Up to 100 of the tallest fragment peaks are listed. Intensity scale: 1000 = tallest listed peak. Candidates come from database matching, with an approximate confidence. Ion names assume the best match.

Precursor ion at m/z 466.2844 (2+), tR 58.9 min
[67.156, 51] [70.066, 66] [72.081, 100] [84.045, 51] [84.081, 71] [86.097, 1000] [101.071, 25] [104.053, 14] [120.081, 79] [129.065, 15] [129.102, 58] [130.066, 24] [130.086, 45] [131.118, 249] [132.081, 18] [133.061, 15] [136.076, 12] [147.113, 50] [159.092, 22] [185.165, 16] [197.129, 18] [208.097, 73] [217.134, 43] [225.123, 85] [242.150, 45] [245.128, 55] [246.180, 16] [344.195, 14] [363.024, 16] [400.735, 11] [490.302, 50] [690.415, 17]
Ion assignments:
mz,ion
86.097,imm L/I
72.081,imm V
225.123,b2-NH3
120.081,imm F
84.081,imm K-NH3
70.066,imm P
129.102,y1-H2O
245.128,internal PF
84.045,imm Q-NH3
147.113,y1
490.302,y4
130.086,y1-NH3
242.150,b2
217.134,internal PF-CO
101.071,imm Q
690.415,y6
246.180,y2
344.195,internal PFV
400.735,y7-H2O++
Candidate sequences:
1) LQSLPFVK	0.95
Formula: C45H74N10O11
Mass error: +0.4 ppm
Bonds covered: 4 of 7
Protein: UPF0298 protein BG04_1221 (BG04_1221, A0A0B6AYW9)
Position in protein: 53-60

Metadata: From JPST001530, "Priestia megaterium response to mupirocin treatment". Material from Priestia megaterium NBRC 15308 = ATCC 14581 was analysed. Conditions of this sample: strain: NBRC 15308 (ATCC 14581). Proteolytic enzyme: trypsin. Instrument | Q Exactive.